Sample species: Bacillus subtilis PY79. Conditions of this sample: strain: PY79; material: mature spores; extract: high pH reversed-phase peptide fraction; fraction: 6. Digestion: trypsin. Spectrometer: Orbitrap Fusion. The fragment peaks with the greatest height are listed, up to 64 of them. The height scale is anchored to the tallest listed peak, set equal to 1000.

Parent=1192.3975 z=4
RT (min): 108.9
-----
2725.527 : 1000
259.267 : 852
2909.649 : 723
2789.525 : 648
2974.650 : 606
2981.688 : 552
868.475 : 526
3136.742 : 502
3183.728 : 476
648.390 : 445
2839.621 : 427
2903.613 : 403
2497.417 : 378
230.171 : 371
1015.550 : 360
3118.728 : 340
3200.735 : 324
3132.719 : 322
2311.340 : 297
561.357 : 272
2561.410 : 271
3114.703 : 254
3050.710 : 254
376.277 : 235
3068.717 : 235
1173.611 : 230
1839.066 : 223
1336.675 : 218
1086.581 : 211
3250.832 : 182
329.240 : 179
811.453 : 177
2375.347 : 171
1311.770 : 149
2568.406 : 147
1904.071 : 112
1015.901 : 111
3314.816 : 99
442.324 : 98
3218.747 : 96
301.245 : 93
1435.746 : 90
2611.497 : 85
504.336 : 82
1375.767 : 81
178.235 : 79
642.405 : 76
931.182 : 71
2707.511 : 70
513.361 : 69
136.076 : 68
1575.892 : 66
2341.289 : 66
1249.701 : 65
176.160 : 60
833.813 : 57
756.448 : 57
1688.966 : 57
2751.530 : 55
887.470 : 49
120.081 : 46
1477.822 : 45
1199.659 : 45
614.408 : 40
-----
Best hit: [+229.1629]-VIAEM[+15.9949]GGK[+229.1629]DTVLVDK[+229.1629]DADLDLAASSIVYSAFGYSGQK[+229.1629] [confident, 99%]
Calculated monoisotopic mass: 4765.5547 Da
Mass error: +1.3 ppm
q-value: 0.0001
Source protein: 1-pyrroline-5-carboxylate dehydrogenase (rocA, P39634)
Position in protein: 283-319
Order not fixed by the main ion series: M5-D9, T10-V11, V13-D16, A17-D18, L19-D20, L21-S25
Fragment ions:
- imm(F), 120.081
- imm(Y), 136.076
- intact tag, 230.171
- a1, 301.245
- b1, 329.240
- y1, 376.277
- b2, 442.324
- y2, 504.336
- b3, 513.361
- y3, 561.357
- a4, 614.408
- b4, 642.405
- y4, 648.390
- y5, 811.453
- y6, 868.475
- y7, 1015.550
- y8, 1086.581
- y9, 1173.611
- b9-CH4SO, 1311.770
- y10, 1336.675
- b9, 1375.767
- y11, 1435.746
- b11, 1575.892
- b12, 1688.966
- b14-CH4SO, 1839.066
- b16-CH4SO, 2311.340
- b16, 2375.347
- b18-CH4SO, 2497.417
- b18, 2561.410
- b20-CH4SO, 2725.527
- b20, 2789.525
- b22-CH4SO, 2909.649
- b24-NH3, 3114.703
- b25-H2O, 3200.735
- b25, 3218.747
- b26-NH3, 3314.816